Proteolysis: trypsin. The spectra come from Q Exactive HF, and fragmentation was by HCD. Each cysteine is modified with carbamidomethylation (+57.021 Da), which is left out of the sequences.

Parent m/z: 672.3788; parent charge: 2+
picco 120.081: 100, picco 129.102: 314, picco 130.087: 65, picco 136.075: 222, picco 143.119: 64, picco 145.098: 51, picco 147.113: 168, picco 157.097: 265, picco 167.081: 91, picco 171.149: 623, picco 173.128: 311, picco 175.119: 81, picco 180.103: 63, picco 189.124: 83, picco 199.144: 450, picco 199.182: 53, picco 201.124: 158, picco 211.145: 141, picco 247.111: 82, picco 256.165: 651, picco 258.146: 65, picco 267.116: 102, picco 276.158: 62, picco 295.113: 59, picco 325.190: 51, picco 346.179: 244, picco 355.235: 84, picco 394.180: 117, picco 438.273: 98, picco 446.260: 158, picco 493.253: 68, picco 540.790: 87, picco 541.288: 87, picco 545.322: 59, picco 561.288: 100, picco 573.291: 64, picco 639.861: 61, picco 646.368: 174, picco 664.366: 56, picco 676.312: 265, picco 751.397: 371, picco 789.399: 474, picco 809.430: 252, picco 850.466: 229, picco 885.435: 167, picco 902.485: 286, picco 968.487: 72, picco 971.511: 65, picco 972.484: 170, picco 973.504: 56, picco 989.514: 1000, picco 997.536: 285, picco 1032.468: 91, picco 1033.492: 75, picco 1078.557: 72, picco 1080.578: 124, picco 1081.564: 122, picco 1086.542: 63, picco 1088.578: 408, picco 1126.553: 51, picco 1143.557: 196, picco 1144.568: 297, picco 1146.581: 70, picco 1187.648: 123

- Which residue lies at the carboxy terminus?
  That is lysine (K).

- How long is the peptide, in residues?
  13 residues.

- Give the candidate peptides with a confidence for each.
  1. GVVVSILDDGIEK	highly likely, 90%

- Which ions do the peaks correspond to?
  a2 at 129.102 | y1-NH3 at 130.087 | y1 at 147.113 | b2 at 157.097 | int VV-CO at 171.149 | int SI-CO at 173.128 | int VV at 199.144 | int SI at 201.124 | b3 at 256.165 | y2-H2O at 258.146 | y2 at 276.158 | b4 at 355.235 | y4 at 446.260 | y5 at 561.288 | y6 at 676.312 | y7 at 789.399 | y8 at 902.485 | y9-H2O at 971.511 | y9-NH3 at 972.484 | y9 at 989.514 | y10 at 1088.578 | y11 at 1187.648

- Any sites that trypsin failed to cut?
  Zero missed sites.